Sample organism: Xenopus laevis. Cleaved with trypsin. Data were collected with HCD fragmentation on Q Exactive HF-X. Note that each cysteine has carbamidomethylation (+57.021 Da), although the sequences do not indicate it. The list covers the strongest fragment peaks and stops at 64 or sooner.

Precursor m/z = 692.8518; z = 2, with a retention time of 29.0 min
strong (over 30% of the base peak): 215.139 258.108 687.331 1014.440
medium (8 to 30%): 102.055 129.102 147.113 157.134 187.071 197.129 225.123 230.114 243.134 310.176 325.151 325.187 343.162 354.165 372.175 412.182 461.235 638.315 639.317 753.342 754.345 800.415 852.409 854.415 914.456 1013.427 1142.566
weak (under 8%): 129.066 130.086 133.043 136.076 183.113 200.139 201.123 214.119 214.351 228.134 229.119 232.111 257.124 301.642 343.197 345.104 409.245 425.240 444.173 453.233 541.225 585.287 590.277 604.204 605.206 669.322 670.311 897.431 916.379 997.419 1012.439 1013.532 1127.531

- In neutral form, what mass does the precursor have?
  With 1.00728 as the proton mass, (m/z − 1.00728) × 2 = 1383.689 Da.

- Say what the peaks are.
  - 147.113: y1 +K
- 461.235: y4 +GQE
- 590.277: y5 +E
- 687.331: y6 +P
- 800.415: y7 +I
- 914.456: y8 +N
- 1013.532: y9 +V
- 1142.566: y10 +E
- 243.134: b2 +EI
- 372.175: b3 +E
- 585.287: b5 +VN
- 129.102: y1-H2O
- 130.086: y1-NH3
- 669.322: y6-H2O
- 897.431: y8-NH3
- 225.123: b2-H2O
- 354.165: b3-H2O
- 453.233: b4-H2O
- 102.055: a1
- 215.139: a2
- 187.071: internal EG
- 200.139: internal NI-CO
- 201.123: internal EV-CO
- 214.119: internal VN
- 228.134: internal NI
- 229.119: internal EV
- 230.114: internal QE-CO
- 258.108: internal QE
- 325.151: internal EVN-H2O
- 325.187: internal NIP
- 343.162: internal EVN
- 412.182: internal PEGQ
- 444.173: internal EGQE
- 541.225: internal PEGQE

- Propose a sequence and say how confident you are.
  EIEVNIPEGQEK
Confidence in the match: 99%

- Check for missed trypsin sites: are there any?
  The peptide contains none.

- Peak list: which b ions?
  b2, b3 and b5.